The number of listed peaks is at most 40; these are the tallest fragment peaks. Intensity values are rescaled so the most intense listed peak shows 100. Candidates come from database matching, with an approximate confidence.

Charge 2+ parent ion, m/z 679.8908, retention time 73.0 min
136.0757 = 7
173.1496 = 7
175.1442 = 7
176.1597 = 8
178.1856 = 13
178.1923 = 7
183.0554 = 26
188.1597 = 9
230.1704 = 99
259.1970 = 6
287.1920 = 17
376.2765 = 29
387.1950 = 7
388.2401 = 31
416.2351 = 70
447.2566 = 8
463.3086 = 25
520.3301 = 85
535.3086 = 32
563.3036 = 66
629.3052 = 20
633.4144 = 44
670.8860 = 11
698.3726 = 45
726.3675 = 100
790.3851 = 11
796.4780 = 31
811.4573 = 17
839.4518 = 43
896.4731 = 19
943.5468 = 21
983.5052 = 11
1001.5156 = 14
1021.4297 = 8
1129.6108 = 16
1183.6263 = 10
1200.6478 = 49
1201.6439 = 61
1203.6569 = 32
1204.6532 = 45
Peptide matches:
* [+229.1629]-GEFYIGSK[+229.1629]: very strong
Formula: C58[13C]8H101N11[15N]2O17; Calculated mass: 1357.7647 Da; Share of listed intensity explained: 69%; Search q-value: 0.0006; Organism: Homo sapiens; Neutral mass: 1357.767 Da; Order taken from the database: none
Peak labels: y1 (376.2765), y2 (463.3086), y3 (520.3301), y4 (633.4144), y5 (796.4780), y6 (943.5468), b1 (287.1920), b2 (416.2351), b3 (563.3036), b4 (726.3675), b5 (839.4518), b6 (896.4731), b7 (983.5052), a1 (259.1970), a2 (388.2401), a3 (535.3086), a4 (698.3726), a5 (811.4573), prec-H2O++ (670.8860), Y immonium (136.0757), whole tag (230.1704)

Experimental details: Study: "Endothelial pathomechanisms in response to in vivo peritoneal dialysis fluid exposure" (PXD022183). This one is from Homo sapiens. Protease used: trypsin. Spectra were acquired by HCD fragmentation; the instrument was Q Exactive.